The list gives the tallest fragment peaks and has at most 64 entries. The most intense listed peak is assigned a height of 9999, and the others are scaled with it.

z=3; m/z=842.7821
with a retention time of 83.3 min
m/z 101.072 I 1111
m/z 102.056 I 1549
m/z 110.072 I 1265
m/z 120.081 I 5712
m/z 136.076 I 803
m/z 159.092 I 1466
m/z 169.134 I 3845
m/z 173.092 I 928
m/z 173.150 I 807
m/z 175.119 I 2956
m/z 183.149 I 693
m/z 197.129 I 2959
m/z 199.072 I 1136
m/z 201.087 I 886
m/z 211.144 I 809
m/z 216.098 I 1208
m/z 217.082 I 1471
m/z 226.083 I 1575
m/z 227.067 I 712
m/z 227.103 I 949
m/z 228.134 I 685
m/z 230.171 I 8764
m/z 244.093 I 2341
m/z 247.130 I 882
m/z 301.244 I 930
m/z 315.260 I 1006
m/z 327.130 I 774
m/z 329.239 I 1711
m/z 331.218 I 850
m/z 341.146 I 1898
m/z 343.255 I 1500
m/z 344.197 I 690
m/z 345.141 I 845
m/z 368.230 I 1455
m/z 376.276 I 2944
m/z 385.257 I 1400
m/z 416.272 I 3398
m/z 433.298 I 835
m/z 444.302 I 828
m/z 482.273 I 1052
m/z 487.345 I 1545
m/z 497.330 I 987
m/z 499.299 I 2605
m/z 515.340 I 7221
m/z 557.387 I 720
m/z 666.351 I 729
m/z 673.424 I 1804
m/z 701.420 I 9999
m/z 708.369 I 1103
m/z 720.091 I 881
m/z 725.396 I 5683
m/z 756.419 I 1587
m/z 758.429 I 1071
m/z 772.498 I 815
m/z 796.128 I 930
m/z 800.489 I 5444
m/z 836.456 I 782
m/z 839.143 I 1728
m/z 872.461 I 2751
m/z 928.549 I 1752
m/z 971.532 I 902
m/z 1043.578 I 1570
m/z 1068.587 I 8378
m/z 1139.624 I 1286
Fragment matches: b4+ = 701.420, intact tag = 230.171, y9+ = 1068.587, b3+ = 515.340, imm F = 120.081, y6+ = 725.396, b5+ = 800.489, int. PV-CO = 169.134, b2+ = 416.272, int. PV = 197.129, y1+ = 175.119, y7+ = 872.461, y4+ = 499.299, int. QD = 244.093, int. PEN = 341.146, a4+ = 673.424, b6+ = 928.549, b1+ = 329.239, b7+ = 1043.578, imm E = 102.056, a3+ = 487.345, int. DT = 217.082, imm W = 159.092, y3-NH3+ = 368.230, y3+ = 385.257, y10+ = 1139.624, int. TN = 216.098, int. DT-H2O = 199.072, imm Q = 101.072, y6-NH3+ = 708.369, y4-NH3+ = 482.273, b3-H2O+ = 497.330, int. PE = 227.103, a1+ = 301.244, int. EA-CO = 173.092, y8+ = 971.532, int. EA = 201.087, int. QDT = 345.141, a5+ = 772.498, int. PL = 211.144, int. QDT-H2O = 327.130, int. PL-CO = 183.149, int. PVF = 344.197, int. VQ = 228.134
Match: (+229.16)-VSVWVQDTNEAPVFPENPLR
Posterior probability: 99%
Formula: C112[13C]4H177N28[15N]O34; Calculated monoisotopic mass: 2525.3117 Da; Matched intensity: 83%; Bond coverage: 15 of 19; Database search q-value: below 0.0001; Protein's organism: Mus musculus; Stretches of unproven order: T8-E10, P15-E16, P18-L19

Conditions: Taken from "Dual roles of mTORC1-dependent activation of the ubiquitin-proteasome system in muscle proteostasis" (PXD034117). The specimen is from Mus musculus. Recorded for this sample: material: skeletal muscle. Digestion protease: trypsin. Recorded on Q Exactive HF.